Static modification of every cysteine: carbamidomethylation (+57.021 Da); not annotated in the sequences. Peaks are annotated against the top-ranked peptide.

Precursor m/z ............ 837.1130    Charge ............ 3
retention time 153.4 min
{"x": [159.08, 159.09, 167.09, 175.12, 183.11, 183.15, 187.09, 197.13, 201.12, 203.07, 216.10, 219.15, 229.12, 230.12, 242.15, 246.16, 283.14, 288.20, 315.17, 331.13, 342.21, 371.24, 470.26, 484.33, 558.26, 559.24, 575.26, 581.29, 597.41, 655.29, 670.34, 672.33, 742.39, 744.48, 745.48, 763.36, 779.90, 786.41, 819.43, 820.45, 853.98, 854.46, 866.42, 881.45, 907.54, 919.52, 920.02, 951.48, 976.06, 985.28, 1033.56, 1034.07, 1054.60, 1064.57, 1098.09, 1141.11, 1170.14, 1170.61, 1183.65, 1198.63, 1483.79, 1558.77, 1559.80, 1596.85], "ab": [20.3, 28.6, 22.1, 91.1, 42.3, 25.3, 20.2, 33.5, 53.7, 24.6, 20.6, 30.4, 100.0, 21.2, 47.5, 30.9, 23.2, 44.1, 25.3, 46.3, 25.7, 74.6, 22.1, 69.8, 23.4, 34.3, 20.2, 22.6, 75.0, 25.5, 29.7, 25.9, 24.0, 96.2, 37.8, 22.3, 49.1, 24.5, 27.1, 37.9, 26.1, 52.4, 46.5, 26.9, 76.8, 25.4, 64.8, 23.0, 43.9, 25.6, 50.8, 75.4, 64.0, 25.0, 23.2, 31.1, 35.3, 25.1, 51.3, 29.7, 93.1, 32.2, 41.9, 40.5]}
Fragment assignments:
* 175.12 = y1 +R
* 371.24 = y3 +PV
* 484.33 = y4 +L
* 597.41 = y5 +L
* 744.48 = y6 +F
* 907.54 = y7 +Y
* 1054.60 = y8 +F
* 1183.65 = y9 +E
* 1483.79 = y12 +GDK
* 742.39 = y12²⁺
* 1596.85 = y13 +I
* 919.52 = y15²⁺ +LQ
* 976.06 = y16²⁺ +L
* 1033.56 = y17²⁺ +D
* 1141.11 = y19²⁺ +SQ
* 1198.63 = y20²⁺ +D
* 229.12 = b2 +LD
* 559.24 = b5 +SQD
* 672.33 = b6 +L
* 853.98 = y14-H2O²⁺
* 854.46 = y14-NH3²⁺
* 655.29 = b6-NH3
* 201.12 = a2
* 197.13 = int. PV
* 203.07 = int. DS
* 216.10 = int. SQ
* 242.15 = int. LQ
* 331.13 = int. DSQ
* 342.21 = int. DLL
* 470.26 = int. QDLL
* 1034.07 = y17²⁺ 13C
Sequence: LDSQDLLQIGDKEFYFLLPVR (confidence 99%)
Modifications: none
Chemical formula: C117H181N27O34
Monoisotopic mass: 2508.3264 Da
Error: -3.7 ppm
Bond coverage: 15 of 20
Measured neutral mass: 2508.317 Da

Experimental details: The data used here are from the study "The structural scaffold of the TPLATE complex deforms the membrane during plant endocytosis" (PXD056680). In terms of species, the sample is from Arabidopsis thaliana. Digestion enzyme: trypsin.